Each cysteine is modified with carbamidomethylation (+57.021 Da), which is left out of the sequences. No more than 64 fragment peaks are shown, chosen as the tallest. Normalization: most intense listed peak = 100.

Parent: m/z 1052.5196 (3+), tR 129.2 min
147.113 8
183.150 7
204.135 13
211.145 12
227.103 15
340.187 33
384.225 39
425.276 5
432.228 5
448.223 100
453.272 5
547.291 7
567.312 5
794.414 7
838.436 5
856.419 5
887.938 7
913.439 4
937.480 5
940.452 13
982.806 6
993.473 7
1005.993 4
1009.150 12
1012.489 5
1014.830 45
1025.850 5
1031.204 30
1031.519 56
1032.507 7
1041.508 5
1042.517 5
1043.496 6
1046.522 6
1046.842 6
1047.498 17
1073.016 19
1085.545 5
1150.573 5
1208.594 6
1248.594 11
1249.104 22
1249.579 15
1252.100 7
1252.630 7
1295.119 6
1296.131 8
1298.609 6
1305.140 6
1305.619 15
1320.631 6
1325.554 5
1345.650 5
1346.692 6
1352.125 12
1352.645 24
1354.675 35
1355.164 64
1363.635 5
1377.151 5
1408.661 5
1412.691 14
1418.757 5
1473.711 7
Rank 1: IPEINSSDMSAHVTSPSGRVTEAEIVPM[Oxidation]GK (prob. 90%)
Chemical formula: C132H219N37O48S2
Monoisotopic mass: 3154.5275 Da
Intensity explained: 49%
Source protein: Filamin-B (FLNB, O75369)
Position in protein: 2121-2150
Order not shown by the fragments: S6-D8, M9-H12, V13-E24, P27-M28
Interpreted peaks:
147.11 y1 +K
204.14 y2 +G
448.22 y4 +PM[Oxidation]
547.29 y5 +V
937.48 y18^2
1150.57 y22^2
1295.12 y25^2 +SSD
1352.13 y26^2 +N
1408.66 y27^2 +I
1014.83 y29^3 +PE
211.15 b2 +IP
340.19 b3 +E
453.27 b4 +I
567.31 b5 +N
856.42 b8 +SSD
1248.59 b24^2
1305.14 b25^2 +I
1354.68 b26^2 +V
384.23 y4-64
1363.64 b13-18
1296.13 b25-18^2
1345.65 b26-18^2
183.15 a2
425.28 a4
1046.52 prec-18^3
1046.84 prec-17^3
1249.10 b24^2+i

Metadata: This one is from Homo sapiens. Sample details: method: Q Exactive, LC-MS/MS. Protease used: trypsin. These are HCD spectra.